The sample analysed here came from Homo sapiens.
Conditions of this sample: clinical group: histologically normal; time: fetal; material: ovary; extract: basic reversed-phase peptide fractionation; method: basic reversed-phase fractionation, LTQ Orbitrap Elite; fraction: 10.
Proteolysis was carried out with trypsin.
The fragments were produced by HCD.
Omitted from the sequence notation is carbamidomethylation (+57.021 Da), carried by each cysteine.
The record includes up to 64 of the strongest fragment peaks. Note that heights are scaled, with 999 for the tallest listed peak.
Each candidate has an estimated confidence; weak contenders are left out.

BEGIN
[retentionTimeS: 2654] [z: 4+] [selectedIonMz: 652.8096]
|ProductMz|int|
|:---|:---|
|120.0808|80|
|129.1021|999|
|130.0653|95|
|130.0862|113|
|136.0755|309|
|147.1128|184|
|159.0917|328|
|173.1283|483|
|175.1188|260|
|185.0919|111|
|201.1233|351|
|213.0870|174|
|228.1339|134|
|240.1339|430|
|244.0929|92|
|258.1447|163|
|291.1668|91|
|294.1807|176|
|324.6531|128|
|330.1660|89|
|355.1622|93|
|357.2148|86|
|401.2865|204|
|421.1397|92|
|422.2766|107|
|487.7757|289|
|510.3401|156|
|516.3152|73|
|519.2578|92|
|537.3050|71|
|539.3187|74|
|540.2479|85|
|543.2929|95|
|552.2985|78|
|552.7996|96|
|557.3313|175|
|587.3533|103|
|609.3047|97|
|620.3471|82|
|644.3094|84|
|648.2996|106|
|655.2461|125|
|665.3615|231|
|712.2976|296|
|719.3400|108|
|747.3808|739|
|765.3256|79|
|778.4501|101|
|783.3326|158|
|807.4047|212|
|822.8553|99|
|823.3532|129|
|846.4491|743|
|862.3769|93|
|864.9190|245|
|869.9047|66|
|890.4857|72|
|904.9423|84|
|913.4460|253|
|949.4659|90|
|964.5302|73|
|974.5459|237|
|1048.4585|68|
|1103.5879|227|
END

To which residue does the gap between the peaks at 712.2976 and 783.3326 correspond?
The peaks are 71.0350 apart, matching alanine (A) with residue mass 71.0371.

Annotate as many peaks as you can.
147.1128 = y1, 294.1807 = y2, 422.2766 = y3, 665.3615 = y5, 778.4501 = y6, 964.5302 = y7, 807.4047 = y12++, 864.9190 = y13++, 913.4460 = y14++, 609.3047 = y14+++, 540.2479 = b4, 712.2976 = b6, 783.3326 = b7, 822.8553 = b14++, 129.1021 = y1-H2O, 130.0862 = y1-NH3, 904.9423 = y14-NH3++, 719.3400 = b7-CH4SO, 765.3256 = b7-H2O, 862.3769 = b8-H2O, 648.2996 = parent-H2O++++, 244.0929 = internal-GDA, 421.1397 = internal-TM(+15.99)GD, 519.2578 = internal-NEKF, 120.0808 = imm F, 136.0755 = imm Y, 159.0917 = imm W, 823.3532 = b14++ M+1

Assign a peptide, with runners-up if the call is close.
* KYTM(+15.99)GDAPDYDRSQWLNEKFK (0.99)